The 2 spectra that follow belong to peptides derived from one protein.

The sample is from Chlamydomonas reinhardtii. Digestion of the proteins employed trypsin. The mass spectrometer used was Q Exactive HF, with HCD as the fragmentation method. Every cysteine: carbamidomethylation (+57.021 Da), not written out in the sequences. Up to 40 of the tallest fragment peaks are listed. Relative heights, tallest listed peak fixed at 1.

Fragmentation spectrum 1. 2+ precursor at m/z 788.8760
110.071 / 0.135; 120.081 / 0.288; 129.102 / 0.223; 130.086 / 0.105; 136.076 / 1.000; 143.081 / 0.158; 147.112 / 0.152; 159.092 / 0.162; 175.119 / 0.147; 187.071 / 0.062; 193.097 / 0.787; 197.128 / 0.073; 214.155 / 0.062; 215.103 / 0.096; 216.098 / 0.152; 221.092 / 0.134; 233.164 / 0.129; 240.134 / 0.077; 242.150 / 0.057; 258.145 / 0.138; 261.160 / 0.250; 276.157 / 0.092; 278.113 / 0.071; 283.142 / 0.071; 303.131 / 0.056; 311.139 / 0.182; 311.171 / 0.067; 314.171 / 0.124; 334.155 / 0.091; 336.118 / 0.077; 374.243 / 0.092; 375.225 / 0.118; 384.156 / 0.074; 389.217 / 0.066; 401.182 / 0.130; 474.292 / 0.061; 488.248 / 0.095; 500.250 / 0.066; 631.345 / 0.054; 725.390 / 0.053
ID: GYGDYFWVDVVEK
Posterior probability: 0.99
Lower-ranked matches: n/a
Labelled peaks:
136.08	imm. Y
193.10	a2
120.08	imm. F
129.10	y1-H2O
311.14	internal YF
159.09	imm. W
147.11	y1
258.15	y2-H2O
221.09	b2
401.18	internal WVD
314.17	internal VDV
375.23	y3
130.09	y1-NH3
215.10	internal VD
276.16	y2
334.16	internal FW
336.12	internal YGD
278.11	b3
283.14	internal YF-CO
500.25	internal WVDV
474.29	y4

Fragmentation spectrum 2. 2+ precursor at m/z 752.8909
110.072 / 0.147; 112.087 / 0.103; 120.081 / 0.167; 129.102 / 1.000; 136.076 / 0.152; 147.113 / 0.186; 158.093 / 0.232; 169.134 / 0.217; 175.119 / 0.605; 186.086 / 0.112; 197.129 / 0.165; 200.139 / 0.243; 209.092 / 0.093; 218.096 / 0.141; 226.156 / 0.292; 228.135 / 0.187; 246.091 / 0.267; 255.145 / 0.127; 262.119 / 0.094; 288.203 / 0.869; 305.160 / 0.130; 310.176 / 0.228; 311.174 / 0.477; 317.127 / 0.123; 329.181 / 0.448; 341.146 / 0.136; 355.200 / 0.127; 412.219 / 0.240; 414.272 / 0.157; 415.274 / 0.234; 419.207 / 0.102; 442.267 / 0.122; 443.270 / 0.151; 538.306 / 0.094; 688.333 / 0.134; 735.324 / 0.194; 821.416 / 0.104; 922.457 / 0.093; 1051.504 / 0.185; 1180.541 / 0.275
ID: VPKEETTMVSDLR
Posterior probability: 0.99
Lower-ranked matches: n/a
Labelled peaks:
288.20	y2
175.12	y1
1180.54	y10
158.09	y1-NH3
169.13	a2
1051.50	y9
197.13	b2
821.42	y7
112.09	imm. R-NH3
922.46	y8

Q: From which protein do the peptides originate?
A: Dynein gamma chain, flagellar outer arm (ODA2, Q39575).